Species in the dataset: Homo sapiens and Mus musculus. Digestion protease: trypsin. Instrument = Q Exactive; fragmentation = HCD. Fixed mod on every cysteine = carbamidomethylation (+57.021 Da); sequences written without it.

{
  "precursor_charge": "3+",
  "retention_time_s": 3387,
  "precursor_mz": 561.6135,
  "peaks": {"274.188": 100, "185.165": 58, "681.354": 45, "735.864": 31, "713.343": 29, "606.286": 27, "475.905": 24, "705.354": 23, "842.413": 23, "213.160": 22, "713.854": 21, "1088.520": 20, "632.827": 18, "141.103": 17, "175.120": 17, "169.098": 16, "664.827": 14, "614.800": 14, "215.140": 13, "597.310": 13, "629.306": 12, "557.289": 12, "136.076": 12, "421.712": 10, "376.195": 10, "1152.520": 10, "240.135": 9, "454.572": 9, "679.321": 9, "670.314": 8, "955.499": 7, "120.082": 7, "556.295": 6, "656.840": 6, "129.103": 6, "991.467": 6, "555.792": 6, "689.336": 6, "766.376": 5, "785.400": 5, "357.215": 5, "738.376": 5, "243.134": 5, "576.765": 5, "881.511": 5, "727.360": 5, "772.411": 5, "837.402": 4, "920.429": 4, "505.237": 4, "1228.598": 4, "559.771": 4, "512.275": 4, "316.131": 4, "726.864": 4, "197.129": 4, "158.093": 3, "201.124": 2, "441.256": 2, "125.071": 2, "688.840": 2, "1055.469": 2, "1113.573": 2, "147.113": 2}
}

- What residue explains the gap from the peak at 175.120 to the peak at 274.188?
  Gap of 99.068 observed, consistent with residue mass 99.068 for valine (V).

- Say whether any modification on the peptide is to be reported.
  Yes. To report: oxidation on M6.

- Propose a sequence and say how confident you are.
  GSIPAM(ox)SYAPFRDVR - high

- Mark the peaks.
  274.188  y_2
475.905  y_12^3+
632.827  y_11-CH4SO^2+
175.120  y_1
664.827  y_11^2+
597.310  y_10-CH4SO^2+
629.306  y_10^2+
136.076  immonium Y
240.135  b_3-H2O
120.082  immonium F
556.295  y_9^2+ M+1
991.467  b_10
555.792  y_9^2+
772.411  y_6-NH3
512.275  y_8^2+
316.131  PAM(ox) internal
158.093  y_1-NH3